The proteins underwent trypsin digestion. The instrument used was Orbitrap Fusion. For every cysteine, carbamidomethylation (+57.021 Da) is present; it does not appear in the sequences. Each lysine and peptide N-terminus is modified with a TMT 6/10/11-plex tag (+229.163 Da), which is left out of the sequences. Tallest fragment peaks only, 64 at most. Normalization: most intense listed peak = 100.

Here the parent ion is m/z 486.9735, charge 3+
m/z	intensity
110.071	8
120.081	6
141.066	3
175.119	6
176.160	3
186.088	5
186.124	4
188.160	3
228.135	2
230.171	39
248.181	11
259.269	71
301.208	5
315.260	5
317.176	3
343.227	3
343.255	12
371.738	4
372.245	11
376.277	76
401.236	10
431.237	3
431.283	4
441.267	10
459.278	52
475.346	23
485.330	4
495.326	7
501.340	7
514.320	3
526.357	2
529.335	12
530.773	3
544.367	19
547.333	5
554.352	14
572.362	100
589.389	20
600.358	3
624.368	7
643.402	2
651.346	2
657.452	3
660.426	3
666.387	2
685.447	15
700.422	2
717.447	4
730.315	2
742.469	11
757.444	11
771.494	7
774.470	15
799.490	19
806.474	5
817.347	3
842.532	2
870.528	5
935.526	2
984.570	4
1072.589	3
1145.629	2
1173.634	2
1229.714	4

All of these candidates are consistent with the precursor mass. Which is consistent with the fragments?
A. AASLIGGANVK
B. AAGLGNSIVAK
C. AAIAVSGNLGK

Result: A, AASLIGGANVK.

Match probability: 99%
Peak annotations: 572.36 = b4 | 376.28 = y1 | 459.28 = b3 | 230.17 = whole tag | 475.35 = y2 | 589.39 = y3 | 799.49 = b7 | 544.37 = a4 | 774.47 = y6 | 685.45 = b5 | 554.35 = b4-18 | 757.44 = y6-17 | 742.47 = b6 | 372.25 = b2 | 441.27 = b3-18 | 771.49 = a7 | 301.21 = b1 | 186.09 = internal AN | 870.53 = b8 | 717.45 = y5 | 431.28 = a3 | 984.57 = b9 | 657.45 = a5 | 660.43 = y4 | 643.40 = y4-17 | 842.53 = a8 | 700.42 = y5-17 | 228.14 = internal IGG